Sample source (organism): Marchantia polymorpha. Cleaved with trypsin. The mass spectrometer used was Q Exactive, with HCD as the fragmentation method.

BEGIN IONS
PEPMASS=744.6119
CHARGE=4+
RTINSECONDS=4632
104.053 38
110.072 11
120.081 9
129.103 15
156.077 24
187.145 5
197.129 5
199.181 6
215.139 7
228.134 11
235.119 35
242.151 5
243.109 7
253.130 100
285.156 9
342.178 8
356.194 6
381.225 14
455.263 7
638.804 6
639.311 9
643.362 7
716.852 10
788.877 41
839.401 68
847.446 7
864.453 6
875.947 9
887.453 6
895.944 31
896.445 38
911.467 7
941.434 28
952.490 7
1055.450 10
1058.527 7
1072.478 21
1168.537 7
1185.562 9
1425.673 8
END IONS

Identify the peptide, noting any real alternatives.
#1 INGAVNADADMLITSGGVSMGDKDYVKPH - 0.99

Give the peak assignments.
104.05 is imm M | 110.07 is imm H | 156.08 is y1+ | 187.15 is int. IT-CO | 197.13 is int. IT-H2O | 215.14 is int. IT | 228.13 is b2+ | 235.12 is y2-H2O+ | 243.11 is int. NGA | 253.13 is y2+ | 285.16 is b3+ | 342.18 is int. NGAV | 356.19 is b4+ | 381.23 is y3+ | 455.26 is b5+ | 638.80 is y11++ | 639.31 is y11++ M+1 | 643.36 is y5+ | 716.85 is y13++ | 788.88 is y15++ | 839.40 is y16++ | 895.94 is y17++ | 896.45 is y17++ M+1 | 941.43 is b10+ | 952.49 is y18++ | 1055.45 is b11-NH3+ | 1058.53 is y9+ | 1072.48 is b11+ | 1185.56 is b12+